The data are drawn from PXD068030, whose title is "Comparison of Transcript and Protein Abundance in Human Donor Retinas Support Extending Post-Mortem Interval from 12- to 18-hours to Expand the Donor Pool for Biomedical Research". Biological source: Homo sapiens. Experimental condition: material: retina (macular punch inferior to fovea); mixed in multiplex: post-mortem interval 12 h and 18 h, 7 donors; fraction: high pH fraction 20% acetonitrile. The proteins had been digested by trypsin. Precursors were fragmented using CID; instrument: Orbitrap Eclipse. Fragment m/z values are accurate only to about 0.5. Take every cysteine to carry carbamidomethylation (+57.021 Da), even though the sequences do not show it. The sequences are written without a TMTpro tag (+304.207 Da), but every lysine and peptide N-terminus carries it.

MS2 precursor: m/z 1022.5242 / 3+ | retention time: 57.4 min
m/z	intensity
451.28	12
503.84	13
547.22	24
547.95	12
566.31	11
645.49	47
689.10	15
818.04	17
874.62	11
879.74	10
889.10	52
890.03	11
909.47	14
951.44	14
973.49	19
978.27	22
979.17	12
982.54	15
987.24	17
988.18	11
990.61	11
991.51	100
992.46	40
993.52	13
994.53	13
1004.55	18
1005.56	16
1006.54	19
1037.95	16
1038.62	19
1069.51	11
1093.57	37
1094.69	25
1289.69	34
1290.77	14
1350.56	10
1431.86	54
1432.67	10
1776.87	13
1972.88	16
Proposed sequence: DDGQASIPTEISGNSPVSPNTQDK [90%]
Elemental formula: C116[13C]14H211N31[15N]4O49
Error: +2.0 ppm
Intensity explained: 74%
Bonds covered: 10 of 23
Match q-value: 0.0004
From protein: Bridge-like lipid transfer protein family member 1 (BLTP1, Q2LD37)
Position in protein: 1273-1296
Organism: Homo sapiens
Observed mass: 3064.551 Da
Peak identities: 991.51 -> b7, 1431.86 -> b11, 889.10 -> b15^2+, 645.49 -> y9^2+, 992.46 -> b7 13C, 1093.57 -> y7, 1289.69 -> y9, 547.22 -> y7^2+, 978.27 -> b17-H2O^2+, 1006.54 -> y6, 973.49 -> b7-H2O, 818.04 -> y13^2+, 987.24 -> b17^2+, 1972.88 -> b17, 1037.95 -> y17^2+, 689.10 -> y10^2+, 1290.77 -> y9 13C, 909.47 -> y5, 503.84 -> y6^2+, 1776.87 -> b15, 451.28 -> y1, 874.62 -> y14^2+, 566.31 -> y2, 1432.67 -> b11 13C